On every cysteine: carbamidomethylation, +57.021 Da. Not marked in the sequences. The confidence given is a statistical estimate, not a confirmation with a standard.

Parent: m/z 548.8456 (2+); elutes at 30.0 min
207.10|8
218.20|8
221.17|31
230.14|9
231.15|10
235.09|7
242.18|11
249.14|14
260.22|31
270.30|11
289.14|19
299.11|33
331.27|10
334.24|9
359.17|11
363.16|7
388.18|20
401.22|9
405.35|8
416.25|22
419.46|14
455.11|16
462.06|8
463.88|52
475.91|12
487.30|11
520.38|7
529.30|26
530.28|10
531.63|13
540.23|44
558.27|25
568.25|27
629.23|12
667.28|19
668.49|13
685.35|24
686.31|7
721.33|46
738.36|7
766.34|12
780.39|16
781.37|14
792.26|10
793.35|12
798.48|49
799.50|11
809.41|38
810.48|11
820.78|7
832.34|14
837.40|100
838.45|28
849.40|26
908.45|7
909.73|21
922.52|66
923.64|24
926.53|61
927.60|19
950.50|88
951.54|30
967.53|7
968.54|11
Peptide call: GIQIRPTALK
Posterior probability: 0.99
Modifications: none
Molecular formula: C49H89N15O13
Monoisotopic mass: 1095.6764 Da
Precursor mass error: +0.2 ppm
Backbone bonds with an ion: 8 of 9
From protein: N-acetyl-L-cysteine deacetylase (sndA, O34980)
Location: 73-82
Taxon: Bacillus subtilis
Neutral mass: 1095.677 Da
Residues the ladder does not order: P6-T7
Ions assigned: 242.18 -> y_2-H2O, 260.22 -> y_2, 299.11 -> b_3, 331.27 -> y_3, 463.88 -> y_8²⁺, 475.91 -> b_9²⁺, 520.38 -> y_9²⁺, 529.30 -> y_5, 530.28 -> y_5 iso1, 568.25 -> b_5, 685.35 -> y_6, 686.31 -> y_6 iso1, 738.36 -> a_7, 766.34 -> b_7, 798.48 -> y_7, 799.50 -> y_7 iso1, 837.40 -> b_8, 838.45 -> b_8 iso1, 908.45 -> y_8-H2O, 926.53 -> y_8, 927.60 -> y_8 iso1, 950.50 -> b_9, 951.54 -> b_9 iso1

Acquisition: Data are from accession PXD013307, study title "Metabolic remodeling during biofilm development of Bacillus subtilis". The origin of the sample is Bacillus subtilis subsp. subtilis NCIB 3610 = ATCC 6051 = DSM 10. Recorded for this sample: strain: NCIB 3610; material: pellicle biofilm cells; time: 28 h. Peptides were generated by digestion with trypsin. The technique used to fragment the peptides was HCD. The fragment scans are low resolution (about ±0.5 m/z).